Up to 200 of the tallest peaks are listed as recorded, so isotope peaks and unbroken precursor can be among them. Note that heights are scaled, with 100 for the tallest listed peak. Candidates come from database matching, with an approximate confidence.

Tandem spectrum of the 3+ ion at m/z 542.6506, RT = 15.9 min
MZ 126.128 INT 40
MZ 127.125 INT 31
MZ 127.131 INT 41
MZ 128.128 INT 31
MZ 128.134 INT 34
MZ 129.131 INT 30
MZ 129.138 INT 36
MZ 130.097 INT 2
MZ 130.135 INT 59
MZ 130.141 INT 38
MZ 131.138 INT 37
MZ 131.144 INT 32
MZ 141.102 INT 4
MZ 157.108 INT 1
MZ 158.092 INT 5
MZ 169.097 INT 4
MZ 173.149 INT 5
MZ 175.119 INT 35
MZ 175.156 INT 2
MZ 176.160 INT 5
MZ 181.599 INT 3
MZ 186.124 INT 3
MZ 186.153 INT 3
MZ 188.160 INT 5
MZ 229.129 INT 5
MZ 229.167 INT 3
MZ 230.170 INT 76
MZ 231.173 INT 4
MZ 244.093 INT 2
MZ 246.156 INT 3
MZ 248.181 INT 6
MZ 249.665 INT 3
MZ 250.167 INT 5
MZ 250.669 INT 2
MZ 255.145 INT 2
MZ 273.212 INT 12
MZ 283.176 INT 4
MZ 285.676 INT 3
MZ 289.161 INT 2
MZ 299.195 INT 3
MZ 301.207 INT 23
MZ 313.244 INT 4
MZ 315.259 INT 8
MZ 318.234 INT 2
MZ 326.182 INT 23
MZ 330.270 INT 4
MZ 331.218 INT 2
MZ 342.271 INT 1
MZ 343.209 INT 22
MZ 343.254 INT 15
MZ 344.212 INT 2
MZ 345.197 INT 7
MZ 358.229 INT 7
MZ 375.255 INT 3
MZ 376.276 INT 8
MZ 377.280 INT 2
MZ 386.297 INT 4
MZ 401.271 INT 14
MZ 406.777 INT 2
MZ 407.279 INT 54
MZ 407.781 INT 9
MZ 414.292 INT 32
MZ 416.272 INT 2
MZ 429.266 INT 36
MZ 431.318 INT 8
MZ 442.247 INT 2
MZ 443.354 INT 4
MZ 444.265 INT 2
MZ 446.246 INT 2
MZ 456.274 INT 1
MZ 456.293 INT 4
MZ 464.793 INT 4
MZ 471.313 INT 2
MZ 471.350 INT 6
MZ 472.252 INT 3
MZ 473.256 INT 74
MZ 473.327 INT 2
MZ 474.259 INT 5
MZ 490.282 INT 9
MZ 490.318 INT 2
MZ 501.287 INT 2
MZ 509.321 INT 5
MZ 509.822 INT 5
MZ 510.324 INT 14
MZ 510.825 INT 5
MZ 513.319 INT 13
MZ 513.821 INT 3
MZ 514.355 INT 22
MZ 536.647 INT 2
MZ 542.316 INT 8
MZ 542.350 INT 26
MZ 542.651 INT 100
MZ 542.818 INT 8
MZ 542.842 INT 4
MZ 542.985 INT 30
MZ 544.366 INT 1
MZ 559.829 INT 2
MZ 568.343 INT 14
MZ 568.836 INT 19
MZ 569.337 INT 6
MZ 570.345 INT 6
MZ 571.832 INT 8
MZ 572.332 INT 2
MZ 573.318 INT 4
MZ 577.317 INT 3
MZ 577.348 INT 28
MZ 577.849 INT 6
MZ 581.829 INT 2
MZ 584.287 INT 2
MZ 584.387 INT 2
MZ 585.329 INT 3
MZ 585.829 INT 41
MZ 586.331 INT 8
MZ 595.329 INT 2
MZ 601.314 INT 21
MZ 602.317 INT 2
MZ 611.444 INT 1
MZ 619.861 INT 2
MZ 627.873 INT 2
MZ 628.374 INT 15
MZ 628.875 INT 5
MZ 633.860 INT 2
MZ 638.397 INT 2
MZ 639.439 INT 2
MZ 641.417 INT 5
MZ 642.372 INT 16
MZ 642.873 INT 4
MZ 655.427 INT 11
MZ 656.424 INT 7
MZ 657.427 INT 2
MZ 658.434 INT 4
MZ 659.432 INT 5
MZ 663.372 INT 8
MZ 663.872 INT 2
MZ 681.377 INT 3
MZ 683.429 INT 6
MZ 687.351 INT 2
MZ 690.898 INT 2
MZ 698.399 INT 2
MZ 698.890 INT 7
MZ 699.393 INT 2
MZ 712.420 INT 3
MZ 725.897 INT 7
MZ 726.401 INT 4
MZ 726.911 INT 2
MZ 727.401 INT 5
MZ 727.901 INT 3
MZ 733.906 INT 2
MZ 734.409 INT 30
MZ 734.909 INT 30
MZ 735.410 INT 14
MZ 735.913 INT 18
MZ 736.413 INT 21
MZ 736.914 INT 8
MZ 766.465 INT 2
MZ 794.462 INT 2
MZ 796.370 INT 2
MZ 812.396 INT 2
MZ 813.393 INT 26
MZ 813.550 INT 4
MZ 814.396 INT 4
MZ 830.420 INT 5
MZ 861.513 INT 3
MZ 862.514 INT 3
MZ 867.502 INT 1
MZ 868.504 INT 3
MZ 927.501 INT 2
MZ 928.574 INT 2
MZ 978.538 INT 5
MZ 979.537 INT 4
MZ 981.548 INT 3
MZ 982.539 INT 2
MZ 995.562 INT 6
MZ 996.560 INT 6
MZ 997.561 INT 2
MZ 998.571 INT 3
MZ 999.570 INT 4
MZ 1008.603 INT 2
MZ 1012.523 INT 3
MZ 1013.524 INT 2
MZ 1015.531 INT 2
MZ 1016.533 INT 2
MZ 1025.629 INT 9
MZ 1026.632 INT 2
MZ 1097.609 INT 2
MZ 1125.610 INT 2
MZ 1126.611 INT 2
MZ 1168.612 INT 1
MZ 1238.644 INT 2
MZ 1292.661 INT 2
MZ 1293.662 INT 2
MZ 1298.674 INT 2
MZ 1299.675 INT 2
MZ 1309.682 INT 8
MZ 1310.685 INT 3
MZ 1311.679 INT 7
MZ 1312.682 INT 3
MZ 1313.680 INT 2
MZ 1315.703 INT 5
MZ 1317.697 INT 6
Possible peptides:
  (tmt)-AGDQPDK(tmt)IPAR: very high, 99%
PTMs: a TMT 6/10/11-plex tag on the N-terminus and a TMT 6/10/11-plex tag on K7
Calculated monoisotopic mass: 1624.9302 Da
Explained intensity: 63%
Bond coverage: 10 of 10
Protein's organism: Rattus norvegicus
Stretches of unproven order: none
Marked peaks: y1 175.12; y2 246.16; y3 343.21; y4 456.29; y5 813.55; y5++ 407.28; y6 928.57; y6++ 464.79; y7 1025.63; y7++ 513.32; y8++ 577.35; y10++ 663.37; b1 301.21; b2 358.23; b3 473.26; b4 601.31; b6 813.39; b7++ 585.83; b8++ 642.37; b9++ 690.90; y1-H2O 157.11; y1-NH3 158.09; y2-NH3 229.13; y3-NH3 326.18; y6-NH3++ 456.27; y7-NH3 1008.60; y8-H2O++ 568.34; y8-NH3++ 568.84; b4-NH3 584.29; b6-NH3 796.37; b7-NH3++ 577.32; b8-NH3++ 633.86; a1 273.21; a4 573.32; p-H2O+++ 536.65; p+++ 542.65; internal-PA-CO 141.10; internal-PA 169.10; internal-DQ 244.09; internal-K(tmt)I-CO 443.35; internal-K(tmt)I 471.35; internal-PDK(tmt) 570.35; internal-K(tmt)IPA 639.44; internal-PDK(tmt)I 683.43; internal-QPDK(tmt) 698.40; whole tag 230.17; tag reporter 126.13; tag reporter 127.13; tag reporter 127.13; tag reporter 128.13; tag reporter 128.13; tag reporter 129.13; tag reporter 129.14; tag reporter 130.14; tag reporter 130.14; tag reporter 131.14; tag reporter 131.14; whole tag M+1 231.17; y3 M+1 344.21; y5++ M+1 407.78; b3 M+1 474.26; y7++ M+1 513.82; p+++ M+1 542.99; y8-NH3++ M+1 569.34; y8++ M+1 577.85; b7++ M+1 586.33; b4 M+1 602.32; b8++ M+1 642.87; y10++ M+1 663.87; b6 M+1 814.40; y7 M+1 1026.63

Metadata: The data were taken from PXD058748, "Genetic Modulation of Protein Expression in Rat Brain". The sample under study is from Rattus norvegicus. The sample: material: whole brain. Protease used: trypsin. Spectra were acquired by HCD fragmentation; the instrument was Orbitrap Fusion.